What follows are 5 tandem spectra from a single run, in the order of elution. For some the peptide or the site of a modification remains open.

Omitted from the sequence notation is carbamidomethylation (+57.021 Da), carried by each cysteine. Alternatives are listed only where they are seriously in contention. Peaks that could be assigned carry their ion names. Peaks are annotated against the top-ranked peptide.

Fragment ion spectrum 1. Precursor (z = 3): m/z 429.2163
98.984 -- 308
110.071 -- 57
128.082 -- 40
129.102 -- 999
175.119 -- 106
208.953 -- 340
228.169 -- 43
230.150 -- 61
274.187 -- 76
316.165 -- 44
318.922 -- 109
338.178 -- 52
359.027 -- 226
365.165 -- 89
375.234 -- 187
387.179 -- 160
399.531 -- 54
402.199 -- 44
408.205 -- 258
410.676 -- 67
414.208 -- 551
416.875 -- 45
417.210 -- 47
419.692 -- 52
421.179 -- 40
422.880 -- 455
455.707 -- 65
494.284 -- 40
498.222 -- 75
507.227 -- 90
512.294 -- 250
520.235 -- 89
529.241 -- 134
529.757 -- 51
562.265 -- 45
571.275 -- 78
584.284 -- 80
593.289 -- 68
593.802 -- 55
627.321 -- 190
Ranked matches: unknown

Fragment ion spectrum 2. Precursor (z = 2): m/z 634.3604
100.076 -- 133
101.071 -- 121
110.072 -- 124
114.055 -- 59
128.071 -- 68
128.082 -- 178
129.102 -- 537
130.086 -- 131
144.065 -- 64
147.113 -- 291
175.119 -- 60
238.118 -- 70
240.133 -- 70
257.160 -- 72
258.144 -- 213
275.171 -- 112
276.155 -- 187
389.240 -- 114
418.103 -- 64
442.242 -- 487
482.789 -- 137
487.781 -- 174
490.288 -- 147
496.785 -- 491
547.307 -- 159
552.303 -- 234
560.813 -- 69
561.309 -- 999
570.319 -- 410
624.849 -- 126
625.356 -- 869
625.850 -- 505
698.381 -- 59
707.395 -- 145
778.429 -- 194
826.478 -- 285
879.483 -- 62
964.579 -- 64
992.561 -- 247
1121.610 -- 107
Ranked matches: unassigned
Seems to contain ions of: RLGDKHATLQK [z=2] - y1 147.113, y2 275.171, b4 442.242, b6 707.395, b7 778.429, b8 879.483, b9 992.561

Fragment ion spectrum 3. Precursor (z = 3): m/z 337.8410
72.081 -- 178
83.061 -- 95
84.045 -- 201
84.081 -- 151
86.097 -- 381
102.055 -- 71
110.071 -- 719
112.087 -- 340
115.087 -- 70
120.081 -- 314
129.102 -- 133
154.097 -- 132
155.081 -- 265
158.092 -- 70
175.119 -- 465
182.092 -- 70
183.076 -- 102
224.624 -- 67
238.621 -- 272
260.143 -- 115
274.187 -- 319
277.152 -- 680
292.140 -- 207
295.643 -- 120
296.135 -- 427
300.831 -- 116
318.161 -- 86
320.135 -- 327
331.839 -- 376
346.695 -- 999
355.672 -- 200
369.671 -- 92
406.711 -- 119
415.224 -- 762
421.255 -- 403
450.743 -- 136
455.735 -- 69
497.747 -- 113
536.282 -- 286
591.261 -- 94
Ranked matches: no reliable match

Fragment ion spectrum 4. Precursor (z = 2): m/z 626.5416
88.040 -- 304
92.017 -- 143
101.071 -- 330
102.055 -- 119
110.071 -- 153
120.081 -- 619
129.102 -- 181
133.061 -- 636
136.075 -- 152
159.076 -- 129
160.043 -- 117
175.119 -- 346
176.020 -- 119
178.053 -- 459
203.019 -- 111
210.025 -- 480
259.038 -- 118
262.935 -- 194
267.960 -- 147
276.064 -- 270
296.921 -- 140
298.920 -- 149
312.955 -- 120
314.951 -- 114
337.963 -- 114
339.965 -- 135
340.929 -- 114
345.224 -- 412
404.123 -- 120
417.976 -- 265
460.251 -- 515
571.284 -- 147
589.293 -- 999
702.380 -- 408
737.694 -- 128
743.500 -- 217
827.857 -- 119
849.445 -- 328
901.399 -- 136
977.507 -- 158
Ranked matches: unidentified

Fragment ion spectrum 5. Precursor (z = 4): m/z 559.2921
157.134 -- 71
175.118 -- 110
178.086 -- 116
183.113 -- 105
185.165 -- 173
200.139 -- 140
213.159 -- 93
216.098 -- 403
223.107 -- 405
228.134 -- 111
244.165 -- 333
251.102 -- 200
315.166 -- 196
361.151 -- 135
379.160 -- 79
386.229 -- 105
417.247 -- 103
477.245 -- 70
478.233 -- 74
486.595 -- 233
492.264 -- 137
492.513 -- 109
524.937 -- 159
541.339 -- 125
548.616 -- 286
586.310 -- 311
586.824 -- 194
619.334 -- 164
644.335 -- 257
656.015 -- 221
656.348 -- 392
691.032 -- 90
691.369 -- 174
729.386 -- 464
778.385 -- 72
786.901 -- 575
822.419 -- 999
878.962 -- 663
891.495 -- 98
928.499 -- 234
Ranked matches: no peptide assigned

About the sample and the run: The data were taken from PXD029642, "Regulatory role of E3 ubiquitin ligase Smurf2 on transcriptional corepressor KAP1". Sample from Homo sapiens. Sample details: strain: HEK293T; material: cells; genotype: FLAG-KAP1 overexpression. For digestion, trypsin was used. Instrument: Q Exactive, HCD.